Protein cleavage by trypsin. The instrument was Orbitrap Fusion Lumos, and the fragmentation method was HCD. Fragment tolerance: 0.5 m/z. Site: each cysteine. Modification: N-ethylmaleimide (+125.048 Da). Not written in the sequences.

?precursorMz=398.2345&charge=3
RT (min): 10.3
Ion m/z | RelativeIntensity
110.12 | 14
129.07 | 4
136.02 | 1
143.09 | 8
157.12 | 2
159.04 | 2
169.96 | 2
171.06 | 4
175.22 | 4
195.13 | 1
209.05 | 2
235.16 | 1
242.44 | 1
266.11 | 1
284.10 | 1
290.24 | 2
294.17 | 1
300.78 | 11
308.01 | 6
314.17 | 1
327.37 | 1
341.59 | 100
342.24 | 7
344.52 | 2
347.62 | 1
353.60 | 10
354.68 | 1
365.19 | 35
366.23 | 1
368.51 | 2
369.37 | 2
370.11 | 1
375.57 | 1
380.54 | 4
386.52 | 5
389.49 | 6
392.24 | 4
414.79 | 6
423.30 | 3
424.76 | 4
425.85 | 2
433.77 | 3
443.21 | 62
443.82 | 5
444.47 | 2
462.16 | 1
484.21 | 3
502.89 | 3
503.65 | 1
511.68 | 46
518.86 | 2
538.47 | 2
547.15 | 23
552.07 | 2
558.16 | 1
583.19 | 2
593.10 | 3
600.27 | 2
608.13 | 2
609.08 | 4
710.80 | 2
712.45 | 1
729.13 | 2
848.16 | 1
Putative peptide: VAHGVEVAVRR
Certainty: confident
Mods: none
Chemical formula: C51H89N19O14
Matched intensity: 73%
Backbone bonds with an ion: 6 of 10
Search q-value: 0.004
Protein's organism: Mus musculus
Specificity: one end was not made by the enzyme
Peak labels: immonium H at 110.12 | a2 at 143.09 | b2 at 171.06 | y1 at 175.22 | y5^2 at 300.78 | b3 at 308.01 | y9^3 at 341.59 | b4 or y6^2 at 365.19 | y7^2 at 414.79 | y8^2 at 443.21 | y4-17 at 484.21 | y9^2 at 511.68 | y10^2 at 547.15 | b6 at 593.10 | y5 at 600.27